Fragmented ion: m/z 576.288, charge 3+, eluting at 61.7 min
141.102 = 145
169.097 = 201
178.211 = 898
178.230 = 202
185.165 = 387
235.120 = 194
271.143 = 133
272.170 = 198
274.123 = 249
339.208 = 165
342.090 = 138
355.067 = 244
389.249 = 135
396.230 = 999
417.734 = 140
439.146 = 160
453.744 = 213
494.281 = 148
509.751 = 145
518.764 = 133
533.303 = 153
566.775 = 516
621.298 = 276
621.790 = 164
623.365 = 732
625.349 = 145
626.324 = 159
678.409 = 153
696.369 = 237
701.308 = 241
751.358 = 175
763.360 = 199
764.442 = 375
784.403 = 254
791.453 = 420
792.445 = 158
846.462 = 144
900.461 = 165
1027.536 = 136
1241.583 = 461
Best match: LVIC(+57.02)PDEGFYKSGK(+114.04) [75%]; else LVIC(+57.02)PDEGFYK(+114.04)SGK [15%]
Same sequence; the site is what is uncertain.
From protein: NEDD8-conjugating enzyme Ubc12 (UBE2M, P61081) | Protein's organism: Homo sapiens
Fragment assignments (best match):
ion	m/z
a2+	185.17
y4+	533.30
y10++	621.30
y5+	696.37
y11++	701.31
y7+	900.46
y10+	1241.58

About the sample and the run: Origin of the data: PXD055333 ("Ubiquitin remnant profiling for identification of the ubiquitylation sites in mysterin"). The sample comes from Homo sapiens. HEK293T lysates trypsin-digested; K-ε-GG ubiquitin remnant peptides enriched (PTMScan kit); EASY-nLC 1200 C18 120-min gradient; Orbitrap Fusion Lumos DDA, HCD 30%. Conditions of this sample: strain: HEK293T; material: cells; genotype: mysterin ATPase mutant (K2426A/K2775A) overexpression; extract: K-ε-GG ubiquitin remnant peptide enrichment. Protease for the digest: trypsin. The spectra come from Orbitrap Fusion Lumos, and fragmentation was by HCD.